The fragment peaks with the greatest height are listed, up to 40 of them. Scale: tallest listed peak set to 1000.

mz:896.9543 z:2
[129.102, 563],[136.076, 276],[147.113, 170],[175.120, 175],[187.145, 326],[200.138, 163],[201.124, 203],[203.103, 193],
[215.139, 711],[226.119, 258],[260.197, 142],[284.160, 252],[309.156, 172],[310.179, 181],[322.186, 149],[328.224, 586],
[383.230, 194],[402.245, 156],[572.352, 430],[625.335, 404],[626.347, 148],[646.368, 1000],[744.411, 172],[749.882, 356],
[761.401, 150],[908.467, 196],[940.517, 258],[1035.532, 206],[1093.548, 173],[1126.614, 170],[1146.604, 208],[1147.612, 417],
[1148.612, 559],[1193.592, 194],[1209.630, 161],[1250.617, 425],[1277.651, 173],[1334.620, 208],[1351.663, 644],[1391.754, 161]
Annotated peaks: 147.113 = y1 +K, 310.179 = y2 +Y, 625.335 = y5 +PAF, 940.517 = y8 +TTL, 1126.614 = y10 +SV, 749.882 = y13^2+ +PQM(+15.99), 129.102 = y1-H2O, 136.076 = immonium Y
Leading candidate: FFPQM(+15.99)SVTTLPAFYK
Reliability: good
Molecular formula: C87H125N17O22S
Error: +1.9 ppm
Explained intensity: 20%
Cleavages seen: 6 of 14
Order taken from the database: P3-M5, S6-V7, T8-L10, P11-F13

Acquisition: Organism of origin: Maribacter sp. MAR_2009_72. Digested with trypsin. Acquired on Q Exactive HF with HCD.